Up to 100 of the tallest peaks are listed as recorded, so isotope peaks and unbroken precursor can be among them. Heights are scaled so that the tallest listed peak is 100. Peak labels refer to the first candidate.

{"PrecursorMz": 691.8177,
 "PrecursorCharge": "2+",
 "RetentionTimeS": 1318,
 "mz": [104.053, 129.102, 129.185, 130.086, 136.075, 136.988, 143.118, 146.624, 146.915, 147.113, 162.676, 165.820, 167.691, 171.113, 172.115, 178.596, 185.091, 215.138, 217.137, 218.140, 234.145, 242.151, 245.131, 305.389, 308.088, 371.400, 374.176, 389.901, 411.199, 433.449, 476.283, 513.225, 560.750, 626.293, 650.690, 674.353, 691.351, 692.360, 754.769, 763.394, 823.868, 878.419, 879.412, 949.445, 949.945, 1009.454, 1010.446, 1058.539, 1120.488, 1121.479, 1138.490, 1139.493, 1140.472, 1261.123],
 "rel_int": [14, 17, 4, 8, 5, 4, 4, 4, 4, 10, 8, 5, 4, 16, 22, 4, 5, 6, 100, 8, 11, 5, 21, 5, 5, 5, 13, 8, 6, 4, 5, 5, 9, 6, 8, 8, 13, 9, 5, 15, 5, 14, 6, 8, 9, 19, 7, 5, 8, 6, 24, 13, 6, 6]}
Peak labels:
104.053,imm. M
129.102,y1-H2O
130.086,y1-NH3
147.113,y1
217.137,a2
218.140,a2+i
234.145,y2
245.131,b2
374.176,b3
476.283,y4
560.750,y10-H2O²⁺
626.293,y11²⁺
763.394,y7
878.419,y8
1009.454,y9
1120.488,y10-H2O
1138.490,y10
1139.493,y10+i
Best match: MIEMDGTENKSK
P(correct): 99%
Other possibilities: none in contention
Precursor error: -0.7 ppm
Intensity explained: 57%
Source protein: Alpha-enolase (ENO1, P06733)
Observed mass: 1381.621 Da
Residues whose order the peaks leave open: G6-E8, N9-K10

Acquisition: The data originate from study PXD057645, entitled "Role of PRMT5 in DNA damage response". Sampled organism(s): Homo sapiens. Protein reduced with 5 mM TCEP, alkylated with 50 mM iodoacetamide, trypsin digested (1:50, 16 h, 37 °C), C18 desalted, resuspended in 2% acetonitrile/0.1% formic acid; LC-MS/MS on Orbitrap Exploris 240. The sample: treatment: untreated. For digestion, trypsin was used. The mass spectrometer used was Orbitrap Exploris 240, with HCD as the fragmentation method.